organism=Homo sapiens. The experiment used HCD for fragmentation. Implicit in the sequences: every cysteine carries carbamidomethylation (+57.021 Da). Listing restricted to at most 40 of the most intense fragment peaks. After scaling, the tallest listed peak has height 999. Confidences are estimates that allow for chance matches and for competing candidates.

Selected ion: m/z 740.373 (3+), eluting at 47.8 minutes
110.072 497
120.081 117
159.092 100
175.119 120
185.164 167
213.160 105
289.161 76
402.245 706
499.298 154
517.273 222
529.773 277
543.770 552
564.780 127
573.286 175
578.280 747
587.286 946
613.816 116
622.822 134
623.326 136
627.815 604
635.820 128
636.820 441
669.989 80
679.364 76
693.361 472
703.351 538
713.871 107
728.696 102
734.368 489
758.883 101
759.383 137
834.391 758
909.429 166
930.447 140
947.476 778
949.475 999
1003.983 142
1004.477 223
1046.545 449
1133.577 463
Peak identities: y1 = 175.12 | y3 = 289.16 | y4 = 402.25 | y5 = 517.27 | y6 = 703.35 | y7 = 834.39 | y8 = 947.48 | y9 = 1046.55 | y10 = 1133.58 | y11^2+ = 635.82 | b9 = 949.48 | b10^2+ = 543.77 | b11^2+ = 587.29 | b12^2+ = 636.82 | b13^2+ = 693.36 | b14^2+ = 758.88 | b16^2+ = 909.43 | y8-NH3 = 930.45 | b2-NH3^2+ = 120.08 | b4-NH3 = 499.30 | b11-H2O^2+ = 578.28 | b12-H2O^2+ = 627.82 | prec-H2O^3+ = 734.37 | int(VL-CO) = 185.16 | int(VL) = 213.16 | imm. H = 110.07 | imm. W = 159.09 | b14^2+ 13C = 759.38
Top candidate: RVLFSGSSDHSVIMWDIGGR - near certain
Modified residues: none | Formula: C97H151N29O29S | Bond coverage: 10 of 19 | Source protein: WD repeat and FYVE domain-containing protein 2 (WDFY2, Q96P53) | Organism: Homo sapiens